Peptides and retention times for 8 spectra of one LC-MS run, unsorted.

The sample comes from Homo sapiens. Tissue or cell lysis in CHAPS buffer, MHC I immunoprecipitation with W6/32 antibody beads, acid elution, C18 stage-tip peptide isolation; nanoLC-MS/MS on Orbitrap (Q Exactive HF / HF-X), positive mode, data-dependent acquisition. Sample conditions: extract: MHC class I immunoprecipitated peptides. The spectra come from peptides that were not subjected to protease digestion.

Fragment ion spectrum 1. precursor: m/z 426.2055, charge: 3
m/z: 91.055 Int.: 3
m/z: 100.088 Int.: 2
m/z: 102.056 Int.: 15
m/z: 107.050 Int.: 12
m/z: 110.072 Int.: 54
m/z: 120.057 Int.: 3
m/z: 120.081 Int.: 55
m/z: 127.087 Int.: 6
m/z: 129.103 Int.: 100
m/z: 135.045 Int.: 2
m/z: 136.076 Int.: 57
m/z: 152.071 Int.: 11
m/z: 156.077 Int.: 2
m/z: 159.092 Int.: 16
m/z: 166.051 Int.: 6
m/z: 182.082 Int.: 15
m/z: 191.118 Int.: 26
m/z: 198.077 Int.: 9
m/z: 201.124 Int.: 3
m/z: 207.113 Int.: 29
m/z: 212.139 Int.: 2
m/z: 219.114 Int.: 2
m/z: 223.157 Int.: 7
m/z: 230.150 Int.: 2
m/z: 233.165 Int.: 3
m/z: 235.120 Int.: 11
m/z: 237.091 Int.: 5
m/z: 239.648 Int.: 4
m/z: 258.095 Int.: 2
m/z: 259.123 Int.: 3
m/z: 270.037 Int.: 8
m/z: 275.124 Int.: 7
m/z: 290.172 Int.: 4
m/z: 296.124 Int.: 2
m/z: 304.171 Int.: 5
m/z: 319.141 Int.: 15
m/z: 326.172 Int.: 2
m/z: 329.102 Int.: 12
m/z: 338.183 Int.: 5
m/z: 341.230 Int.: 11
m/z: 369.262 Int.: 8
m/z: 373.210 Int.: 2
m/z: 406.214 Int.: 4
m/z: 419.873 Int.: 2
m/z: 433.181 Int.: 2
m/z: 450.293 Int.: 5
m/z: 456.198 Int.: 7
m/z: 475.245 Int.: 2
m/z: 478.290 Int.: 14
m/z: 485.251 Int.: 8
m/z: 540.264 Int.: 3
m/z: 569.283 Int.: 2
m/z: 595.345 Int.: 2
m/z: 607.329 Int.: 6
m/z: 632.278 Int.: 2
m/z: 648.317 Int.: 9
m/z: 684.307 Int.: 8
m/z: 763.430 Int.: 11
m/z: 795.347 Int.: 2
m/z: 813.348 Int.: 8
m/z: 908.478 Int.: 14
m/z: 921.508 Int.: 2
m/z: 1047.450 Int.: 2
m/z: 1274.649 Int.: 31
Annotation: 102.056 = imm E | 110.072 = imm H | 120.081 = imm F | 136.076 = imm Y | 159.092 = b3²⁺ | 182.082 = y1 | 212.139 = b2-H2O | 230.150 = b2 | 319.141 = y2 | 456.198 = y3 | 569.283 = y4 | 684.307 = y5 | 795.347 = y6-H2O | 813.348 = y6 | 1047.450 = y8
Rank 1: TKSFEDIHHY
How sure: 0.99
Eluted at 38.1 min

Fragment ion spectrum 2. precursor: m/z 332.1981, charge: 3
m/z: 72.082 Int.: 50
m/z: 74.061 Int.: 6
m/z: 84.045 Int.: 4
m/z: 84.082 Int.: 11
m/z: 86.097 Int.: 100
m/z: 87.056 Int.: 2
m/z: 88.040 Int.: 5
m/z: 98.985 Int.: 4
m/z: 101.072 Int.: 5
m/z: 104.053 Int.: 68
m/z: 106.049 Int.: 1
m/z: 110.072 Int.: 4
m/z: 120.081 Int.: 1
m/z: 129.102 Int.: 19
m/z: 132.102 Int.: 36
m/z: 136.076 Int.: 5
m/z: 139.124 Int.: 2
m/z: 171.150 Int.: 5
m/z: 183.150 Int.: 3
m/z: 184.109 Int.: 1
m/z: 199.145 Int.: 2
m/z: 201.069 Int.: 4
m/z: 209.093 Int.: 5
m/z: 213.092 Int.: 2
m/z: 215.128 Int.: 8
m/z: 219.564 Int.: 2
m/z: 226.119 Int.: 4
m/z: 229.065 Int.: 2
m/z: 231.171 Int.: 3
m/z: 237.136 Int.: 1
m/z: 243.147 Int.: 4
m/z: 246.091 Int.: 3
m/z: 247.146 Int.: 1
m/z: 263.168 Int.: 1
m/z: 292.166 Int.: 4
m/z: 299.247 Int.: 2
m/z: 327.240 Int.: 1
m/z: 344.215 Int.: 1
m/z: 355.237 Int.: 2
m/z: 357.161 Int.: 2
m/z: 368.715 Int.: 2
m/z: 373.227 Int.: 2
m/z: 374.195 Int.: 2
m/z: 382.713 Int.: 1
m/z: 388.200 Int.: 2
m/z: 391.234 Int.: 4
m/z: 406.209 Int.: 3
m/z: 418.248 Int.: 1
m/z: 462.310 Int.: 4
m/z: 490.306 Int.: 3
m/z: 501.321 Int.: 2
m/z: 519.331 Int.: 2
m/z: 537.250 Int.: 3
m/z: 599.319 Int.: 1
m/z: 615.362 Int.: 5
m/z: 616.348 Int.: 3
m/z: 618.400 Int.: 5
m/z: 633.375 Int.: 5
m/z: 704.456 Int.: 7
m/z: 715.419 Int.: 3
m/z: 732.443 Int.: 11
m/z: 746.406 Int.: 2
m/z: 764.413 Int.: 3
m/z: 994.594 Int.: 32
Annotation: 72.082 = imm V | 84.082 = imm K-NH3 | 86.097 = imm L/I | 87.056 = imm N | 104.053 = imm M | 132.102 = y1 | 136.076 = imm Y | 171.150 = int(VV-CO) | 199.145 = int(VV) | 229.065 = b2-NH3 | 231.171 = y2 | 243.147 = int(NK) | 246.091 = b2 | 292.166 = int(KY) | 327.240 = int(KVV) | 357.161 = b3-NH3 | 374.195 = b6-NH3²⁺ | 382.713 = b6²⁺ | 391.234 = int(YKV) | 406.209 = int(NKY) | 490.306 = int(YKVV) | 519.331 = int(KYKV) | 537.250 = b4 | 746.406 = b6-H2O | 764.413 = b6
Rank 1: MNKYKVVL
How sure: 0.99
Eluted at 51.2 min

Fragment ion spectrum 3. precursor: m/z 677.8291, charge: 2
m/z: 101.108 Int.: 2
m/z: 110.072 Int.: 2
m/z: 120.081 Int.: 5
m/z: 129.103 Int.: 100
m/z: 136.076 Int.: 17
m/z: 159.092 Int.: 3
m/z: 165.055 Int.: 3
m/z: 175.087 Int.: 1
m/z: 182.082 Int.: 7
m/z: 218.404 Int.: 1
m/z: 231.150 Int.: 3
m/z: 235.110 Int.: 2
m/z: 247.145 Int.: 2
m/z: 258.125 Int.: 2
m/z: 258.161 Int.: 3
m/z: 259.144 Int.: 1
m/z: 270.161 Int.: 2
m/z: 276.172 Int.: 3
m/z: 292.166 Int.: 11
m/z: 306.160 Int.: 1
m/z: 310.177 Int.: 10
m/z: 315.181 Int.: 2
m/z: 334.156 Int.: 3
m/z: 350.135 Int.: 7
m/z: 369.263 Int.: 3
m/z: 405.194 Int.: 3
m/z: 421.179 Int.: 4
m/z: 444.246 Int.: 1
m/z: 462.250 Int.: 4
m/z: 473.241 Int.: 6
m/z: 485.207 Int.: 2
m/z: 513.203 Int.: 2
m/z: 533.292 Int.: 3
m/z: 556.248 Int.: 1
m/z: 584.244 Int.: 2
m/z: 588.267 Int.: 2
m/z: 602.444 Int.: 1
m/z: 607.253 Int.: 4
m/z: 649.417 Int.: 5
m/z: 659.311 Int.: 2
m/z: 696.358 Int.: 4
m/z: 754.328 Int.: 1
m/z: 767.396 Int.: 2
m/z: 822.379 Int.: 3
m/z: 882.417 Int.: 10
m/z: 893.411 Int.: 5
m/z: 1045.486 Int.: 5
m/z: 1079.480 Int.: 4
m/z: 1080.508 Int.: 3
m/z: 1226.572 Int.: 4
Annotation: 101.108 = a1 | 120.081 = imm F | 136.076 = imm Y | 159.092 = imm W | 182.082 = y1 | 258.161 = b2-H2O | 259.144 = b2-NH3 | 276.172 = b2 | 292.166 = y2-H2O | 310.177 = y2 | 350.135 = int(YAD) | 405.194 = int(FWA) | 444.246 = b3-H2O | 462.250 = b3 | 473.241 = y3 | 513.203 = int(YADY) | 533.292 = b4 | 588.267 = y4 | 659.311 = y5 | 696.358 = b5 | 767.396 = b6 | 822.379 = y6 | 882.417 = b7 | 893.411 = y7 | 1045.486 = b8 | 1079.480 = y8 | 1226.572 = y9
Rank 1: KFWAYADYKY
How sure: 0.99
Eluted at 67.6 min

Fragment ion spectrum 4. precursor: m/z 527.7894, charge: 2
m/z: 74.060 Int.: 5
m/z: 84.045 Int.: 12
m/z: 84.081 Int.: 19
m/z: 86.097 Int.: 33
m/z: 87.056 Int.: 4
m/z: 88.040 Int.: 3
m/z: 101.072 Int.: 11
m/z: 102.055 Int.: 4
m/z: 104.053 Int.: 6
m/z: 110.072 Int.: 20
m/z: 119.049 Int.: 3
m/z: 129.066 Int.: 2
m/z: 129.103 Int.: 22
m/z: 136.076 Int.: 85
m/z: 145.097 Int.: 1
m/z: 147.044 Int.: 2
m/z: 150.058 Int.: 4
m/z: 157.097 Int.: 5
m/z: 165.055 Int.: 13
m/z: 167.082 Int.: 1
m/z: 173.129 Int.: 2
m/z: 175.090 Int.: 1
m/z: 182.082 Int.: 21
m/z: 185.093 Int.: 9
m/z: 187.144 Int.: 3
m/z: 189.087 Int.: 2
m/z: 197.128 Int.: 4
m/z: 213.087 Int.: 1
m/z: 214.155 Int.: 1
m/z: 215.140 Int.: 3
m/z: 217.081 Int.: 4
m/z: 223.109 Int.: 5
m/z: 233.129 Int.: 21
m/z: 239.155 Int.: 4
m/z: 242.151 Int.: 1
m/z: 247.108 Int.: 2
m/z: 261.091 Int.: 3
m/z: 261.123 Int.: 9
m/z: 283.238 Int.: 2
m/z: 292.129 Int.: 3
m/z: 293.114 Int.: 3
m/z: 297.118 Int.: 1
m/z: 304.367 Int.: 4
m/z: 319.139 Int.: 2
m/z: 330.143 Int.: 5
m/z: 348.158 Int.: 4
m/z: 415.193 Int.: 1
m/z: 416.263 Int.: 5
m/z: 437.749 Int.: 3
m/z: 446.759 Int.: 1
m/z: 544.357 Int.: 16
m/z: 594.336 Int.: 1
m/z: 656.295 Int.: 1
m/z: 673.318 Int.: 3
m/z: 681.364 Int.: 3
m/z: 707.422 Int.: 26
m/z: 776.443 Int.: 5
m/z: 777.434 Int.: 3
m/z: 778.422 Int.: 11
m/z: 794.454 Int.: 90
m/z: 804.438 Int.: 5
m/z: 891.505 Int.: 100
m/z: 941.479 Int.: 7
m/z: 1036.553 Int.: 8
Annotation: 84.045 = imm Q-NH3 | 84.081 = imm K-NH3 | 86.097 = imm L/I | 101.072 = imm Q | 136.076 = imm Y | 157.097 = int(PS-CO) | 167.082 = int(PS-H2O) | 185.093 = int(PS) | 233.129 = a2 | 242.151 = y2-H2O | 261.123 = b2 | 330.143 = b3-H2O | 348.158 = b3 | 416.263 = y3 | 544.357 = y4 | 707.422 = y5 | 776.443 = y6-H2O | 777.434 = y6-NH3 | 794.454 = y6 | 891.505 = y7
Rank 1: YPSYKRQL
How sure: 0.99
Eluted at 38.6 min

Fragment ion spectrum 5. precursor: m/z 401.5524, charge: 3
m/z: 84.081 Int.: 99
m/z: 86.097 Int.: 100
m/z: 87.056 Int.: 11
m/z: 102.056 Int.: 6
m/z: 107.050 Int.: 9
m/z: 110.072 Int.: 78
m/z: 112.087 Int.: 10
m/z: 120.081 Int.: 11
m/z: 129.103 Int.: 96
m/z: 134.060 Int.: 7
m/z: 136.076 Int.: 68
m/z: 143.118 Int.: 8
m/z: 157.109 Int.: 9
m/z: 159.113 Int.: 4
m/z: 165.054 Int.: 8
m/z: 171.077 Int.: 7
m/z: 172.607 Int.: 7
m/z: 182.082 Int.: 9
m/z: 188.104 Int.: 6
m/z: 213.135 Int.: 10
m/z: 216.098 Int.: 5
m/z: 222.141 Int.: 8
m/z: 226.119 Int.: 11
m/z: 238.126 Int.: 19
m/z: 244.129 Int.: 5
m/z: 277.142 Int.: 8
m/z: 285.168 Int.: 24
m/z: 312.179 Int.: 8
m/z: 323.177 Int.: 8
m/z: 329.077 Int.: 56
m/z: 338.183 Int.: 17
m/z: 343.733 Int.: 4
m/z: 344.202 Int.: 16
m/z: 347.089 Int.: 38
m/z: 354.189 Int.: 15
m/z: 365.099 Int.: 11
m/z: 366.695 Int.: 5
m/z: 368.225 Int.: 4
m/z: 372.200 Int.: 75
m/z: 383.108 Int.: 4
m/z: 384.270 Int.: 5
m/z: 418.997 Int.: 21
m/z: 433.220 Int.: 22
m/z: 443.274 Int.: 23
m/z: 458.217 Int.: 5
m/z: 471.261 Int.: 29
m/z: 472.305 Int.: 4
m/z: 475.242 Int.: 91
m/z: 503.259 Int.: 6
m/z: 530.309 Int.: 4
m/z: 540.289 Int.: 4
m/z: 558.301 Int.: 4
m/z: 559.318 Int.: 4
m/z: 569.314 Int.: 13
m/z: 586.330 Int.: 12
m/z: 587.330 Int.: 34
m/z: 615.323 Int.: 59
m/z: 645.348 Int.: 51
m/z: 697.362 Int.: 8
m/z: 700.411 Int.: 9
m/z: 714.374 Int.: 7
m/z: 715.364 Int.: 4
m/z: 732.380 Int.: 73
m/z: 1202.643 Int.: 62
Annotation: 86.097 = imm L/I | 110.072 = imm H | 112.087 = imm R-NH3 | 136.076 = imm Y | 182.082 = y1 | 188.104 = int(QS-CO) | 216.098 = int(QS) | 226.119 = int(VSG-H2O) | 238.126 = y3²⁺ | 244.129 = int(VSG) | 285.168 = b2 | 323.177 = y5²⁺ | 338.183 = y2 | 344.202 = a3 | 354.189 = b3-H2O | 366.695 = y6²⁺ | 372.200 = b3 | 458.217 = y3-NH3 | 475.242 = y3 | 530.309 = a5 | 540.289 = b5-H2O | 558.301 = b5 | 587.330 = a6 | 615.323 = b6 | 645.348 = y5 | 714.374 = y6-H2O | 732.380 = y6 | 1202.643 = precursor
Rank 1: RQSVSGLHRY
How sure: 0.99
Eluted at 25.7 min

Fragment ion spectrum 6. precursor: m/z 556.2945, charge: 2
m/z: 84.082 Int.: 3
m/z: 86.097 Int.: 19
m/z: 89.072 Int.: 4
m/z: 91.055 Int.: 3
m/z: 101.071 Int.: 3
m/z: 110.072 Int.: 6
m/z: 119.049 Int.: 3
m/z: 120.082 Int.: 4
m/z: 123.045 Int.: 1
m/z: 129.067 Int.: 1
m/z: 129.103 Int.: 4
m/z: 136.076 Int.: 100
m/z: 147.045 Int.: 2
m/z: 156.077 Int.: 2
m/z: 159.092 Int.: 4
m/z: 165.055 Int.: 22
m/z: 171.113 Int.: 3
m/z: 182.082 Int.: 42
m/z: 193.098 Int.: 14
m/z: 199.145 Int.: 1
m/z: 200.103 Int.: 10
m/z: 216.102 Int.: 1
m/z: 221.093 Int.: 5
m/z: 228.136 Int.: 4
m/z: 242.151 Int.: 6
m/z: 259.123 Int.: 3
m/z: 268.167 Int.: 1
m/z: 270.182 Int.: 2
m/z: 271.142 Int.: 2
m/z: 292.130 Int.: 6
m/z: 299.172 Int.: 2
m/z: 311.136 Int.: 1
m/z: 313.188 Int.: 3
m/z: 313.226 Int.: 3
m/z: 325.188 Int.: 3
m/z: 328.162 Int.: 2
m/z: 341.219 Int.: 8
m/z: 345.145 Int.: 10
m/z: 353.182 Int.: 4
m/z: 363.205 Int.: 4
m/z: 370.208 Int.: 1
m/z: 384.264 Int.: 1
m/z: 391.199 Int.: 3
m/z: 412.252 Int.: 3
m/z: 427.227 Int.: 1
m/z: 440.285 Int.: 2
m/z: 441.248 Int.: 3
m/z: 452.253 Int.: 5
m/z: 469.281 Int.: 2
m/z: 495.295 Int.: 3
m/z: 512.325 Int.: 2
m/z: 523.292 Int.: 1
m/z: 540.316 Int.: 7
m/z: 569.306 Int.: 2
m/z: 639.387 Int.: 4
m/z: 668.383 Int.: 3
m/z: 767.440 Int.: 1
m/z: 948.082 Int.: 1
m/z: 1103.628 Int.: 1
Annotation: 86.097 = imm L/I | 101.071 = imm Q | 129.067 = int(AG) | 136.076 = imm Y | 171.113 = int(GL) | 182.082 = y1 | 193.098 = int(GY-CO) | 199.145 = int(VV) | 200.103 = b2 | 221.093 = int(GY) | 228.136 = int(VAG) | 242.151 = int(AGL) | 270.182 = int(GLV) | 271.142 = b3 | 292.130 = int(AGY) | 311.136 = b4-NH3 | 328.162 = b4 | 341.219 = int(AGLV) | 345.145 = y2 | 370.208 = int(QAGL) | 391.199 = int(VAGY) | 441.248 = b5 | 523.292 = b6-NH3 | 540.316 = b6 | 639.387 = b7 | 767.440 = b9
Rank 1: AQAGLVVAGYY
How sure: 0.99
Eluted at 80.6 min

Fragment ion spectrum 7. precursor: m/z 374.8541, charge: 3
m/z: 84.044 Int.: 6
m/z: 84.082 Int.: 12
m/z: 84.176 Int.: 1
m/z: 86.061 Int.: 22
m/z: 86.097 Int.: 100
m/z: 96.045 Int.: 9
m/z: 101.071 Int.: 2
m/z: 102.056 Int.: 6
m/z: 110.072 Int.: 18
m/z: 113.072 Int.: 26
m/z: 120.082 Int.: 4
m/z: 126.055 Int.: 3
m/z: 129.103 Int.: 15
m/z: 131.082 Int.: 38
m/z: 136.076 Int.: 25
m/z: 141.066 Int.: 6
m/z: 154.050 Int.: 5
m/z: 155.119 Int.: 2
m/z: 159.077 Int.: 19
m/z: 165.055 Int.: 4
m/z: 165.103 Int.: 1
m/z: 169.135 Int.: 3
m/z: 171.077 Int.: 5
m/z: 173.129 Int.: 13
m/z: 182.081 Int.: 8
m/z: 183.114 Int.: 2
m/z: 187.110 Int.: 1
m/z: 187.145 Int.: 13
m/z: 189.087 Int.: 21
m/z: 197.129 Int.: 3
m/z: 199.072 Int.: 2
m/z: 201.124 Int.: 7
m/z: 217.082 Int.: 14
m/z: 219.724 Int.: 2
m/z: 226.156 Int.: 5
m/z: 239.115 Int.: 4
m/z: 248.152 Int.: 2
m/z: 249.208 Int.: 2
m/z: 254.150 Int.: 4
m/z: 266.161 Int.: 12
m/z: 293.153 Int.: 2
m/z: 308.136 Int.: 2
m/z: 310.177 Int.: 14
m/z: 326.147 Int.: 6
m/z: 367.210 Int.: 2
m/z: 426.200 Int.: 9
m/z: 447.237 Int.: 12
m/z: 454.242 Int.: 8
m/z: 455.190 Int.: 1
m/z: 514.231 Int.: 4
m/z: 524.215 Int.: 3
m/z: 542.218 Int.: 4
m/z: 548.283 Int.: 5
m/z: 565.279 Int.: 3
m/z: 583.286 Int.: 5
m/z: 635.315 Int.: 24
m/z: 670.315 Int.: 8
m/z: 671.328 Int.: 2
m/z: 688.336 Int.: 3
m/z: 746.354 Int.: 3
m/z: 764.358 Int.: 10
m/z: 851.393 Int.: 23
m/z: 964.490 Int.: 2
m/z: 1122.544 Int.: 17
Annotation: 84.044 = imm E-H2O | 84.082 = imm K-NH3 | 86.097 = imm L/I | 102.056 = imm E | 110.072 = imm H | 131.082 = a2 | 136.076 = imm Y | 141.066 = b2-H2O | 159.077 = b2 | 171.077 = int(ST-H2O) | 173.129 = int(LS-CO) | 182.081 = y1 | 183.114 = int(LS-H2O) | 189.087 = int(ST) | 199.072 = int(SE-H2O) | 201.124 = int(LS) | 217.082 = int(SE) | 239.115 = int(TH) | 254.150 = b3-H2O | 266.161 = int(HK) | 293.153 = y2-NH3 | 308.136 = int(STH-H2O) | 310.177 = y2 | 326.147 = int(STH) | 367.210 = int(THK) | 426.200 = y7²⁺ | 447.237 = y3 | 454.242 = int(STHK) | 455.190 = int(ESTH) | 548.283 = y4 | 635.315 = y5 | 746.354 = y6-H2O | 764.358 = y6 | 851.393 = y7 | 1122.544 = precursor
Rank 1: GTLSESTHKY
How sure: 0.99
Eluted at 27.1 min

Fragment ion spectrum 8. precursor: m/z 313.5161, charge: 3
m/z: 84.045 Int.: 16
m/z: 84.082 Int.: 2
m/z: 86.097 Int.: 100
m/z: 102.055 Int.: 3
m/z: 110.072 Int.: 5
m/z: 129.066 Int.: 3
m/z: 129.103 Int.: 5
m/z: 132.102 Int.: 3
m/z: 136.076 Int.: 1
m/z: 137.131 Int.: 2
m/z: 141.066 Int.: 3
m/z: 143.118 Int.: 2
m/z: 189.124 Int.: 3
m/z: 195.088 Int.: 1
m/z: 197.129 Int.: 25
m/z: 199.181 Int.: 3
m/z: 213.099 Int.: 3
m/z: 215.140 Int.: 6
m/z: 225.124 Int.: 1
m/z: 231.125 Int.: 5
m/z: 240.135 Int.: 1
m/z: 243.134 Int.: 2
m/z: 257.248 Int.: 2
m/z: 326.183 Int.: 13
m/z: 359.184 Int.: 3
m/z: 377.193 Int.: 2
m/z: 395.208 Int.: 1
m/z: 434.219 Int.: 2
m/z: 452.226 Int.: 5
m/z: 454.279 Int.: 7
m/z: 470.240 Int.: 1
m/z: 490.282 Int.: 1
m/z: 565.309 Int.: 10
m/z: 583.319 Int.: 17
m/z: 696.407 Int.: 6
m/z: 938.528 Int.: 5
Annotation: 84.045 = imm E-H2O | 84.082 = imm K-NH3 | 86.097 = imm L/I | 102.055 = a1 | 110.072 = imm H | 132.102 = y1 | 189.124 = y2 | 195.088 = int(HG) | 215.140 = a2 | 225.124 = b2-H2O | 243.134 = b2 | 326.183 = y3 | 452.226 = int(EKHG) | 454.279 = y4 | 565.309 = y5-H2O | 583.319 = y5 | 696.407 = y6 | 938.528 = precursor
Rank 1: ELLEKHGL
How sure: 0.99
Eluted at 42.0 min